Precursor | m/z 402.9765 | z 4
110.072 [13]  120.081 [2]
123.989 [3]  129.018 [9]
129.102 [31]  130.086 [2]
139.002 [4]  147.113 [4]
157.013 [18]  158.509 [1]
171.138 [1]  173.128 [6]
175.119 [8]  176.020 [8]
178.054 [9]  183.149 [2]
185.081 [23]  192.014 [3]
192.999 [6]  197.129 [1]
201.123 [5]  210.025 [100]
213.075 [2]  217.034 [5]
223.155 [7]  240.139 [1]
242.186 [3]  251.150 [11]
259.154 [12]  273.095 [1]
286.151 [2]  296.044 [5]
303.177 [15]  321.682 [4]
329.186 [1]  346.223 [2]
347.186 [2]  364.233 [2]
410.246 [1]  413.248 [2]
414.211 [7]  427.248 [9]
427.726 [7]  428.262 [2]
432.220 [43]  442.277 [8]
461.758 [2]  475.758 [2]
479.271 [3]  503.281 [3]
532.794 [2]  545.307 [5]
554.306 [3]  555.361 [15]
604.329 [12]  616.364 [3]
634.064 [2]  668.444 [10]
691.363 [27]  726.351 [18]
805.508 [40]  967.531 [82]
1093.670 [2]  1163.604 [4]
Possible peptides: {"LKGDSRPVNPLEQR": "secure, 99%"}
Mods: none; Molecular formula: C68H117N23O22; Calculated mass: 1607.8744 Da; Backbone bonds with an ion: 8 of 13; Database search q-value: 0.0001
Interpreted peaks: 967.531 [b9+], 432.220 [y3+], 303.177 [y2+], 427.248 [b8++], 175.119 [y1+], 414.211 [y3-H2O+], 545.307 [y4+], 321.682 [y5++], 242.186 [b2+], 286.151 [y2-NH3+], 532.794 [b10++], 475.758 [b9-NH3++], 329.186 [b6++]

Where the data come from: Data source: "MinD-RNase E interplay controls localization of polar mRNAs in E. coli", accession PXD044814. Organism of origin: Escherichia coli. Digestion was done with trypsin. MS/MS acquired on Q Exactive Plus. Fragment m/z values are singly charged equivalents where a charge could be assigned, and as recorded otherwise.